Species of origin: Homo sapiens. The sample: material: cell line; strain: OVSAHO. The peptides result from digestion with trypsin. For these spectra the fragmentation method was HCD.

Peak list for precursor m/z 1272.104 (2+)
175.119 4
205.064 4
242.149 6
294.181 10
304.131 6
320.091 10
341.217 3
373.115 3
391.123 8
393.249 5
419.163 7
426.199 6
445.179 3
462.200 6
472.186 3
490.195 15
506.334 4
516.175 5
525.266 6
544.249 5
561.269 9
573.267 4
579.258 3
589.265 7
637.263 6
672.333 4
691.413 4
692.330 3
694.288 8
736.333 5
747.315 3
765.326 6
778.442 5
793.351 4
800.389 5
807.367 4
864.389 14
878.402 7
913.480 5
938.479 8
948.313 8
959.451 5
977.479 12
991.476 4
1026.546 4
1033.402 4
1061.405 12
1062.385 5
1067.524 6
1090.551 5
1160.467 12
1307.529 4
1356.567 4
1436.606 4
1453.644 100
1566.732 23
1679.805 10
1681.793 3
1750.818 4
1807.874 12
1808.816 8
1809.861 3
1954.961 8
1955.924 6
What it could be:
  VADGM[Oxidation]VFGALLPC[Carbamidomethyl]EEC[Carbamidomethyl]SGQLVFK (99%)
Molecular formula: C111H175N27O35S3 | Protein match: Poly [ADP-ribose] polymerase 1 (PARP1, P09874) | Protein positions: 283-305 | Measured neutral mass: 2542.193 Da | Order taken from the database: V1-M5, P12-E14, G18-Q19, F22-K23
Annotated peaks: 1453.644 -> y12, 1566.732 -> y13, 490.195 -> b5, 864.389 -> b9, 977.479 -> b10, 1807.874 -> y16, 320.091 -> int. DGM[Oxidation], 294.181 -> y2, 1679.805 -> y14, 561.269 -> a6, 1954.961 -> y17, 938.479 -> y8, 589.265 -> b6, 525.266 -> b6-CH4SO, 304.131 -> int. GM[Oxidation]V, 242.149 -> int. QL, 426.199 -> b5-CH4SO, 1067.524 -> y9, 462.200 -> a5, 913.480 -> b10-CH4SO, 1090.551 -> b11, 736.333 -> b7, 800.389 -> b9-CH4SO, 516.175 -> int. PC[Carbamidomethyl]EE, 778.442 -> y7, 959.451 -> b10-H2O, 393.249 -> y3, 793.351 -> b8, 672.333 -> b7-CH4SO, 1436.606 -> y12-NH3, 691.413 -> y6, 205.064 -> int. GM[Oxidation], 506.334 -> y4, 472.186 -> b5-H2O, 341.217 -> int. QLV